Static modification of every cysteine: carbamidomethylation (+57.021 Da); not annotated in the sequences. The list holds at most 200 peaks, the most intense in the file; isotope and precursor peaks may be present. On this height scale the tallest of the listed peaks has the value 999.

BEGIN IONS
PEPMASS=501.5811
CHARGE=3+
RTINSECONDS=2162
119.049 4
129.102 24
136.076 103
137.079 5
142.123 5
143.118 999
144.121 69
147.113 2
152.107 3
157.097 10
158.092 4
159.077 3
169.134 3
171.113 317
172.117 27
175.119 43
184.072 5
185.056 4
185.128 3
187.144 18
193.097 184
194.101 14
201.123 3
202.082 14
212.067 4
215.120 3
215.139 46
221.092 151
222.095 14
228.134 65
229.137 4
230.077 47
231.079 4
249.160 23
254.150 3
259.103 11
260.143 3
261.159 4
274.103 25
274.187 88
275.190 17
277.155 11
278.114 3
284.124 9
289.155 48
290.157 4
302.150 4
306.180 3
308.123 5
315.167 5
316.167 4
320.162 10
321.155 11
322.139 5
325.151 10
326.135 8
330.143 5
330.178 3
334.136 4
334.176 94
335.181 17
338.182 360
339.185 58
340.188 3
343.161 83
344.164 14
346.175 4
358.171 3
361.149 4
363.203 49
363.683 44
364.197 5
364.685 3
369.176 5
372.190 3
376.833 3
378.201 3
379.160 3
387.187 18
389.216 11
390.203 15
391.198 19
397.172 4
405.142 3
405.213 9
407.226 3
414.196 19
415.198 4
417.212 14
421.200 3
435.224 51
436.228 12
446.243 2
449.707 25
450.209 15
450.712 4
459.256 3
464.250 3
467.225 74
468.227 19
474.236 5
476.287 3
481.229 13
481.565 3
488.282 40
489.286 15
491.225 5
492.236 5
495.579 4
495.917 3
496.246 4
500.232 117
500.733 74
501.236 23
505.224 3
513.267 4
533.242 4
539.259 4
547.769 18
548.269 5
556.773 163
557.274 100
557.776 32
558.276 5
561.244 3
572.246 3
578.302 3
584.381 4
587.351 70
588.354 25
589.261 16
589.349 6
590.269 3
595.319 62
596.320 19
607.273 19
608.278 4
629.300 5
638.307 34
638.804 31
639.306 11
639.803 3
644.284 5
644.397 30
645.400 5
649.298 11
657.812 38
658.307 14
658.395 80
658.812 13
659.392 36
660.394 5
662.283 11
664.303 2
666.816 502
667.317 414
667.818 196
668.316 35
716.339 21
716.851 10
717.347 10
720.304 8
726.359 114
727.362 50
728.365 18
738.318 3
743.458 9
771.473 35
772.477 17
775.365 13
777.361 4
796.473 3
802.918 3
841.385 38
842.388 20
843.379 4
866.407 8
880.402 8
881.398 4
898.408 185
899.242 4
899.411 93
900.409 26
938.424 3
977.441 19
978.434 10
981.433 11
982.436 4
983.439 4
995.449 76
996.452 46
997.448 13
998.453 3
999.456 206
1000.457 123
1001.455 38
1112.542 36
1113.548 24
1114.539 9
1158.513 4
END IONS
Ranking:
1. AVGYLTGDMKEYR (prob. 0.99)
Mods: none
Chemical formula: C66H103N17O21S
Explained intensity: 79%
Cleavages seen: 11 of 12
From protein: Urea transporter 2 (SLC14A2, Q15849)
Position in protein: 94-106
Order taken from the database: A1-V2
Peak labels: 143.118 is a2; 666.816 is y11(2+); 667.317 is y11(2+) 13C; 338.182 is y2; 171.113 is b2; 999.456 is y8; 667.818 is y11(2+) 13C2; 898.408 is y7; 193.097 is internal GY-CO; 556.773 is y9(2+); 221.092 is internal GY; 1000.457 is y8 13C; 726.359 is y5; 136.076 is imm(Y); 557.274 is y9(2+) 13C; 334.176 is internal GYL; 899.411 is y7 13C; 467.225 is y3; 144.121 is a2 13C; 228.134 is b3; 595.319 is y4; 339.185 is y2 13C; 435.224 is internal GYLT; 727.362 is y5 13C; 363.203 is a4; 289.155 is y4-H2O(2+); 215.139 is internal LT; 363.683 is y5(2+); 175.119 is y1; 841.385 is y6; 1001.455 is y8 13C2; 657.812 is y11-H2O(2+); 1112.542 is y9; 668.316 is y11(2+) 13C3; 638.307 is y10(2+); 557.776 is y9(2+) 13C2; 638.804 is y10(2+) 13C; 172.117 is b2 13C; 900.409 is y7 13C2; 449.707 is y7(2+); 274.103 is internal TGD; 129.102 is internal VG-CO; 1113.548 is y9 13C; 249.160 is internal YL-CO; 842.388 is y6 13C; 391.198 is b4; 596.320 is y4 13C; 468.227 is y3 13C; 387.187 is internal LTGD; 728.365 is y5 13C2; 547.769 is y9-H2O(2+); 187.144 is internal LT-CO; 335.181 is internal GYL 13C; 450.209 is y7(2+) 13C; 194.101 is internal GY-CO 13C; 222.095 is internal GY 13C; 436.228 is internal GYLT 13C; 321.155 is y2-NH3; 277.155 is internal YL; 639.306 is y10(2+) 13C2; 320.162 is internal VGY; 157.097 is internal VG; 880.402 is y7-H2O; 558.276 is y9(2+) 13C3; 548.269 is y9-H2O(2+) 13C; 629.300 is y10-H2O(2+); 491.225 is y8-H2O(2+); 137.079 is imm(Y) 13C; 158.092 is y1-NH3; 450.712 is y7(2+) 13C2; 881.398 is y7-H2O 13C; 229.137 is b3 13C; 495.579 is parent-H2O(3+); 639.803 is y10(2+) 13C3; 378.201 is internal YLT; 260.143 is internal MK; 421.200 is y6(2+); 495.917 is parent-H2O(3+) 13C; 159.077 is internal TG; 340.188 is y2 13C2; 405.142 is internal TGDM

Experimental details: Source organism: Homo sapiens. Digest: trypsin. Fragment ions were generated by HCD.